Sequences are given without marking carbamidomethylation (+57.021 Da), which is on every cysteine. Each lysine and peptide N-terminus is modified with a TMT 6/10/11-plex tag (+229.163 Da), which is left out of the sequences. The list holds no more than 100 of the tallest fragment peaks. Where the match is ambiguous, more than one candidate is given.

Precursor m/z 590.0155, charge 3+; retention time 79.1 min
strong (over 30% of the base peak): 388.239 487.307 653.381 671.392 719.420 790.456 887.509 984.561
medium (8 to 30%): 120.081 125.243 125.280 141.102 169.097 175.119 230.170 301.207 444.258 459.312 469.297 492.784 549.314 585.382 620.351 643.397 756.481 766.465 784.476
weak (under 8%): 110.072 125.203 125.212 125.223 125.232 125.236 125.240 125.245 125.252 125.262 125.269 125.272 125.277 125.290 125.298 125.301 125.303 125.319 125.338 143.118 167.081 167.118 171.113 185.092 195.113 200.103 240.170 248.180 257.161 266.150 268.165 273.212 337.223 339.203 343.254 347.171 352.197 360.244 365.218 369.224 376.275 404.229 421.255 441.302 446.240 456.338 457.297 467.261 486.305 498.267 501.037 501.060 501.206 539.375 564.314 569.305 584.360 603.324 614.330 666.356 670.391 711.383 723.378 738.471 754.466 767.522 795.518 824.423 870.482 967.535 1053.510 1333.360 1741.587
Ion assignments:
* 120.081 = immonium F
* 141.102 = int. PA-CO
* 143.118 = int. AV-CO
* 167.081 = int. PS-H2O
* 167.118 = int. PP-CO
* 169.097 = int. PA
* 171.113 = int. AV
* 175.119 = y1
* 185.092 = int. PS
* 195.113 = int. PP
* 200.103 = int. AQ
* 230.170 = whole tag
* 257.161 = y2-NH3
* 266.150 = int. PPA
* 268.165 = int. PAV
* 273.212 = a1
* 301.207 = b1
* 339.203 = int. PAVA
* 347.171 = int. AQF
* 360.244 = a2
* 365.218 = int. PPAV
* 388.239 = b2
* 404.229 = y3-NH3
* 421.255 = y3
* 444.258 = y8++
* 446.240 = int. VAQF
* 459.312 = a3
* 467.261 = int. PAVAQ
* 469.297 = b3-H2O
* 487.307 = b3
* 492.784 = y9++
* 549.314 = y4
* 564.314 = int. PPAVAQ
* 584.360 = b4
* 603.324 = y5-NH3
* 614.330 = int. PAVAQF
* 620.351 = y5
* 643.397 = a5
* 653.381 = b5-H2O
* 671.392 = b5
* 719.420 = y6
* 756.481 = a6
* 766.465 = b6-H2O
* 784.476 = b6
* 790.456 = y7
* 870.482 = y8-NH3
* 887.509 = y8
* 967.535 = y9-NH3
* 984.561 = y9
Putative peptide: ASVPSLPPAVAQFVR 0.99
PTMs: only the fixed ones
Formula: C79[13C]4H135N20[15N]O21
Calculated mass: 1767.0246 Da
Error: +0.0 ppm
Backbone bonds with an ion: 13 of 14
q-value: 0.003
Precursor neutral mass: 1767.025 Da

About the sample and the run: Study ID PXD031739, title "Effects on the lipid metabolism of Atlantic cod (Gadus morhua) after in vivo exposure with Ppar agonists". Material from Gadus morhua was analysed. The sample: material: liver. Enzyme used for proteolysis: trypsin. Peptides were fragmented with HCD and the spectra were recorded on Q Exactive.